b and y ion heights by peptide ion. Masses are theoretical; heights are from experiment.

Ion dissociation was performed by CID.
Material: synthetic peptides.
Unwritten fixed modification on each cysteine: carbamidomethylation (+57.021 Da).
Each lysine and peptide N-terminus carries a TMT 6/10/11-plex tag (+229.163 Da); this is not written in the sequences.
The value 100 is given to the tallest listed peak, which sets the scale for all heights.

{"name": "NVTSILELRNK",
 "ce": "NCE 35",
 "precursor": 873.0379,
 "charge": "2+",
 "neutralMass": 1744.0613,
 "ions": [[344.213, 29, "b1"], [376.276, 15, "y1"], [443.282, 25, "b2"], [490.319, 16, "y2"], [501.319, 1, "y6++"], [544.329, 21, "b3"], [557.861, 2, "y7++"], [601.377, 3, "y8++"], [628.382, 9, "b9++"], [631.361, 24, "b4"], [646.420, 11, "y3"], [651.901, 2, "y9++"], [685.404, 17, "b10++"], [701.435, 8, "y10++"], [744.445, 39, "b5"], [759.504, 100, "y4"], [857.529, 28, "b6"], [888.546, 20, "y5"], [986.572, 74, "b7"], [1001.630, 29, "y6"], [1099.656, 10, "b8"], [1114.715, 14, "y7"], [1201.747, 26, "y8"], [1255.757, 11, "b9"], [1302.794, 43, "y9"], [1369.800, 11, "b10"], [1401.863, 18, "y10"]]}

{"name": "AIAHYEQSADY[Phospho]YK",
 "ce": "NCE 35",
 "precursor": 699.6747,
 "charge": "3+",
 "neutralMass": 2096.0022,
 "ions": [[301.207, 5, "b1"], [311.697, 37, "b4++"], [376.276, 54, "y1"], [393.229, 25, "b5++"], [414.291, 8, "b2"], [449.201, 8, "y4++"], [457.750, 100, "b6++"], [484.720, 4, "y5++"], [485.328, 39, "b3"], [521.780, 100, "b7++"], [528.236, 3, "y6++"], [539.339, 59, "y2"], [565.296, 50, "b8++"], [592.265, 98, "y7++"], [600.814, 17, "b9++"], [622.387, 76, "b4"], [656.787, 6, "y8++"], [658.328, 67, "b10++"], [738.318, 14, "y9++"], [779.842, 73, "b11++"], [782.369, 56, "y3"], [785.451, 22, "b5"], [806.848, 5, "y10++"], [842.366, 4, "y11++"], [861.374, 29, "b12++"], [897.396, 98, "y4"], [898.908, 32, "y12++"], [914.493, 28, "b6"], [968.433, 62, "y5"], [1042.552, 6, "b7"], [1055.465, 58, "y6"], [1129.584, 3, "b8"], [1312.566, 2, "y8"]]}

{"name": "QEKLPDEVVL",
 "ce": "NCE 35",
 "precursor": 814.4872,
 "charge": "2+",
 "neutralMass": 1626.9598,
 "ions": [[358.229, 2, "b1"], [487.271, 4, "b2"], [527.837, 1, "b5++"], [585.350, 50, "b6++"], [635.876, 3, "y9++"], [649.871, 54, "b7++"], [671.361, 3, "y6"], [699.406, 91, "b8++"], [748.940, 100, "b9++"], [784.445, 1, "y7"], [844.529, 3, "b3"], [957.613, 9, "b4"], [1141.703, 3, "y8"], [1270.746, 2, "y9"], [1298.736, 1, "b7"], [1397.804, 1, "b8"]]}

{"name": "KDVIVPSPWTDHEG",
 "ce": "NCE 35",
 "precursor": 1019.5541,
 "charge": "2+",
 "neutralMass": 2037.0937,
 "ions": [[342.141, 6, "y3"], [457.168, 4, "y4"], [558.215, 9, "y5"], [587.428, 21, "b1"], [599.384, 13, "b7++"], [619.296, 2, "y11++"], [647.910, 2, "b8++"], [702.455, 100, "b2"], [726.344, 4, "y13++"], [744.295, 9, "y6"], [791.474, 6, "b10++"], [801.523, 23, "b3"], [841.348, 23, "y7"], [848.987, 47, "b11++"], [914.608, 89, "b4"], [917.517, 51, "b12++"], [928.380, 11, "y8"], [982.038, 70, "b13++"], [1025.432, 4, "y9"], [1110.729, 4, "b6"], [1124.501, 11, "y10"], [1197.761, 19, "b7"], [1237.585, 4, "y11"], [1336.653, 9, "y12"], [1451.680, 2, "y13"], [1480.893, 6, "b9"], [1581.940, 2, "b10"], [1696.967, 6, "b11"]]}

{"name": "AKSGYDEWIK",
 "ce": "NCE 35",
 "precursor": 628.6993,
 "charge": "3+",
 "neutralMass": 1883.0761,
 "ions": [[301.207, 2, "b1"], [329.736, 4, "b2++"], [373.252, 2, "b3++"], [376.276, 26, "y1"], [401.763, 4, "b4++"], [402.744, 2, "y4++"], [483.295, 6, "b5++"], [489.360, 23, "y2"], [540.808, 100, "b6++"], [541.790, 61, "y6++"], [605.329, 53, "b7++"], [613.816, 2, "y8++"], [658.465, 2, "b2"], [675.439, 21, "y3"], [698.369, 34, "b8++"], [754.911, 19, "b9++"], [792.445, 7, "y9++"], [802.519, 1, "b4"], [804.482, 39, "y4"], [919.509, 6, "y5"], [965.582, 1, "b5"], [1080.609, 4, "b6"], [1082.572, 2, "y6"], [1139.593, 2, "y7"], [1209.652, 3, "b7"], [1226.625, 2, "y8"], [1395.731, 1, "b8"], [1508.815, 1, "b9"]]}

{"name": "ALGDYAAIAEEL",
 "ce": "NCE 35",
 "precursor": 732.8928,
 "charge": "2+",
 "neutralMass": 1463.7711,
 "ions": [[261.145, 9, "y2"], [301.207, 3, "b1"], [390.187, 3, "y3"], [414.291, 3, "b2"], [461.224, 23, "y4"], [471.313, 3, "b3"], [574.308, 11, "y5"], [586.340, 9, "b4"], [645.345, 11, "y6"], [716.383, 17, "y7"], [749.403, 9, "b5"], [820.440, 11, "b6"], [891.477, 31, "b7"], [1004.561, 100, "b8"], [1075.599, 29, "b9"], [1204.641, 20, "b10"]]}

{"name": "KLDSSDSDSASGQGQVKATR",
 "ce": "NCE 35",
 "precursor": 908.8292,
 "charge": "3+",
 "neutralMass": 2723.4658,
 "ions": [[347.204, 1, "y3"], [350.760, 1, "b2++"], [402.269, 2, "y5++"], [408.273, 13, "b3++"], [451.789, 1, "b4++"], [466.298, 1, "y6++"], [495.305, 4, "b5++"], [552.819, 17, "b6++"], [558.838, 2, "y8++"], [587.428, 17, "b1"], [596.335, 2, "b7++"], [630.865, 10, "y10++"], [653.848, 24, "b8++"], [666.383, 6, "y11++"], [697.364, 8, "b9++"], [700.512, 8, "b2"], [704.462, 5, "y4"], [709.899, 100, "y12++"], [732.883, 9, "b10++"], [767.413, 8, "y13++"], [776.399, 5, "b11++"], [803.530, 6, "y5"], [804.909, 4, "b12++"], [810.929, 67, "y14++"], [815.539, 46, "b3"], [868.939, 11, "b13++"], [897.450, 2, "b14++"], [931.589, 2, "y6"], [955.474, 51, "y17++"], [961.479, 5, "b15++"], [988.610, 13, "y7"], [989.603, 6, "b5"], [1011.013, 2, "b16++"], [1012.988, 4, "y18++"], [1069.530, 11, "y19++"], [1104.630, 38, "b6"], [1116.669, 3, "y8"], [1173.690, 9, "y9"], [1189.642, 6, "b17++"], [1191.662, 2, "b7"], [1225.161, 3, "b18++"], [1260.722, 11, "y10"], [1275.684, 26, "b19++"], [1306.689, 32, "b8"], [1331.759, 3, "y11"], [1418.791, 8, "y12"], [1464.758, 3, "b10"], [1533.818, 1, "y13"], [1551.790, 1, "b11"], [1608.812, 2, "b12"], [1620.850, 4, "y14"], [1736.870, 2, "b13"], [1909.941, 3, "y17"]]}

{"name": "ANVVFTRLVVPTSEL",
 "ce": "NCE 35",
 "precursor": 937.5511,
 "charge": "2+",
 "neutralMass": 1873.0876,
 "ions": [[301.207, 2, "b1"], [415.250, 8, "b2"], [449.224, 6, "y4"], [509.306, 2, "b7++"], [514.319, 8, "b3"], [546.277, 14, "y5"], [557.827, 2, "y10++"], [565.848, 6, "b8++"], [613.387, 6, "b4"], [615.382, 9, "b9++"], [645.345, 4, "y6"], [664.916, 15, "b10++"], [680.895, 5, "y12++"], [713.443, 6, "b11++"], [730.430, 2, "y13++"], [744.414, 6, "y7"], [760.456, 6, "b5"], [763.966, 6, "b12++"], [787.451, 19, "y14++"], [807.482, 11, "b13++"], [857.498, 14, "y8"], [861.503, 5, "b6"], [872.004, 100, "b14++"], [1013.599, 2, "y9"], [1017.604, 4, "b7"], [1114.647, 5, "y10"], [1130.688, 4, "b8"], [1229.757, 10, "b9"], [1261.715, 5, "y11"], [1328.825, 29, "b10"], [1360.783, 8, "y12"], [1459.852, 2, "y13"], [1573.895, 4, "y14"]]}

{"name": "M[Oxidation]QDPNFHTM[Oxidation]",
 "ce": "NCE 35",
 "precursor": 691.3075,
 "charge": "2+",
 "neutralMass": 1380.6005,
 "ions": [[267.101, 7, "y2"], [404.160, 11, "y3"], [551.228, 7, "y4"], [558.261, 32, "b7++"], [608.785, 54, "b8++"], [620.291, 100, "b3"], [762.324, 82, "y6"], [831.387, 11, "b5"], [978.455, 29, "b6"], [1115.514, 11, "b7"]]}

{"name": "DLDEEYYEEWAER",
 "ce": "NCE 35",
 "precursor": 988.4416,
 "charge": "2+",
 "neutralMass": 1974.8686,
 "ions": [[345.197, 24, "b1"], [375.199, 6, "y3"], [458.281, 12, "b2"], [561.278, 40, "y4"], [573.308, 100, "b3"], [637.770, 2, "y9++"], [690.321, 34, "y5"], [702.351, 25, "b4"], [759.805, 1, "y11++"], [816.347, 3, "y12++"], [819.363, 10, "y6"], [831.393, 47, "b5"], [982.427, 5, "y7"], [994.457, 23, "b6"], [1145.490, 37, "y8"], [1157.520, 23, "b7"], [1274.532, 26, "y9"], [1286.563, 37, "b8"], [1403.575, 95, "y10"], [1415.605, 54, "b9"], [1518.602, 19, "y11"], [1601.684, 22, "b10"], [1631.686, 27, "y12"], [1672.722, 10, "b11"], [1801.764, 22, "b12"]]}